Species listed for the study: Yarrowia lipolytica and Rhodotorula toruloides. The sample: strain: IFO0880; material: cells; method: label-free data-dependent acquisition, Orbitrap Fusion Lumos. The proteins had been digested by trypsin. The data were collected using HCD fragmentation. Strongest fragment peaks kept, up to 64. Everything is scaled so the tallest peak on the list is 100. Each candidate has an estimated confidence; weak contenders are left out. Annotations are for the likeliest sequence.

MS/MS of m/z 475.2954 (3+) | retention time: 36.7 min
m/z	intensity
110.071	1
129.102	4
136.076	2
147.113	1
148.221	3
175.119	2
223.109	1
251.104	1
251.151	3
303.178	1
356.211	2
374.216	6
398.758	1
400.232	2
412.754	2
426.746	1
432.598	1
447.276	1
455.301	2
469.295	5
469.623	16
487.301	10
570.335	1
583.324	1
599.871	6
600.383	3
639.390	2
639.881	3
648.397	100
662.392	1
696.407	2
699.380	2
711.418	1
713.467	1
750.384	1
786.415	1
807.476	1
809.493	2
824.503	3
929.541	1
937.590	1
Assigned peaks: y1 +R = 175.119, y2 +Q = 303.178, y3 +A = 374.216, y4 +L = 487.301, y5 +I = 600.383, y6 +L = 713.467, y8 +SE = 929.541, y10 2+ +LR = 599.871, y11 2+ +P = 648.397, y11 3+ = 432.598, b6 = 711.418, b6 2+ = 356.211, b7 +L = 824.503, b7 2+ = 412.754, b8 +I = 937.590, b8 2+ = 469.295, y11-H2O 2+ = 639.390, y11-NH3 2+ = 639.881, b7-NH3 = 807.476, precursor-NH3 3+ = 469.623, int. PLRSE = 583.324, int. PLRSEL = 696.407
Suggested sequence: KPLRSELILAQR
Reliability: very strong
Modified residues: none
Theoretical neutral mass: 1422.8671 Da
Mass error: -1.9 ppm
Share of listed intensity explained: 85%
Neutral mass: 1422.864 Da
Stretches of unproven order: L3-R4, S5-E6